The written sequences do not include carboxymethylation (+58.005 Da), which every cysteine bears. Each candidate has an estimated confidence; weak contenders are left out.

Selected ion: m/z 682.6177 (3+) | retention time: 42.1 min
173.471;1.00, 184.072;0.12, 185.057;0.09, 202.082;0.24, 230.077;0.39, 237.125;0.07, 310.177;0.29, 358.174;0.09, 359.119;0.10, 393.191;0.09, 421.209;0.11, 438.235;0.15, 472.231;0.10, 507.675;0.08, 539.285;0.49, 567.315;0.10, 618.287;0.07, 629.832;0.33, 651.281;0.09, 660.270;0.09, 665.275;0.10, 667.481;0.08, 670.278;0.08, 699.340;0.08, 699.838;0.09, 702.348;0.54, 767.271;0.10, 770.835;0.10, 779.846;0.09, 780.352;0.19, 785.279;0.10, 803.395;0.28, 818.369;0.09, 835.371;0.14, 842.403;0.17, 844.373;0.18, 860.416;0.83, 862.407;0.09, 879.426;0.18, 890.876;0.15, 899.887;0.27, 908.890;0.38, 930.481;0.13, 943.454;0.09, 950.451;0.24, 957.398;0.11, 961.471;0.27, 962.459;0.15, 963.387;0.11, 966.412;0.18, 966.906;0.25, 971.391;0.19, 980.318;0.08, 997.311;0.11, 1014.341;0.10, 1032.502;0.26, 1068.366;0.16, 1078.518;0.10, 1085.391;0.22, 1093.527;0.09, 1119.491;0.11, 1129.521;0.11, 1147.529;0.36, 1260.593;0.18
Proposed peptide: NDEECHLDATGTYTQYK
Probability: 99%
Explained intensity: 61%
Bonds covered: 14 of 16
Precursor neutral mass: 2044.831 Da
Labelled peaks:
173.471;1.00 ?, 184.072;0.12 ?, 185.057;0.09 ?, 202.082;0.24 a2, 230.077;0.39 b2, 237.125;0.07 ?, 310.177;0.29 y2, 358.174;0.09 ?, 359.119;0.10 b3, 393.191;0.09 y6-H2O 2+, 421.209;0.11 y3-NH3, 438.235;0.15 y3, 472.231;0.10 y8-H2O 2+, 507.675;0.08 b8 2+, 539.285;0.49 y4, 567.315;0.10 ?, 618.287;0.07 ?, 629.832;0.33 ?, 651.281;0.09 ?, 660.270;0.09 ?, 665.275;0.10 ?, 667.481;0.08 ?, 670.278;0.08 ?, 699.340;0.08 y12 2+, 699.838;0.09 y12 2+ M+1, 702.348;0.54 y5, 767.271;0.10 ?, 770.835;0.10 y13-H2O 2+, 779.846;0.09 y13 2+, 780.352;0.19 ?, 785.279;0.10 ?, 803.395;0.28 y6, 818.369;0.09 ?, 835.371;0.14 y14-H2O 2+, 842.403;0.17 y7-H2O, 844.373;0.18 y14 2+, 860.416;0.83 y7, 862.407;0.09 ?, 879.426;0.18 ?, 890.876;0.15 ?, 899.887;0.27 y15-H2O 2+, 908.890;0.38 y15 2+, 930.481;0.13 ?, 943.454;0.09 y8-H2O, 950.451;0.24 ?, 957.398;0.11 y16-H2O 2+, 961.471;0.27 y8, 962.459;0.15 ?, 963.387;0.11 ?, 966.412;0.18 y16 2+, 966.906;0.25 y16 2+ M+1, 971.391;0.19 ?, 980.318;0.08 ?, 997.311;0.11 ?, 1014.341;0.10 b8, 1032.502;0.26 y9, 1068.366;0.16 b9-NH3, 1078.518;0.10 ?, 1085.391;0.22 b9, 1093.527;0.09 ?, 1119.491;0.11 ?, 1129.521;0.11 y10-H2O, 1147.529;0.36 y10, 1260.593;0.18 ?

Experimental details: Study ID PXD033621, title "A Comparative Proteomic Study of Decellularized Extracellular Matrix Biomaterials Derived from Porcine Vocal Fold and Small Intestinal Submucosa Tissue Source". In terms of species, the sample is from Sus scrofa. Sample conditions: material: vocal fold; treatment: decellularized. Cleavage enzyme: trypsin. For these measurements the instrument was Orbitrap Fusion.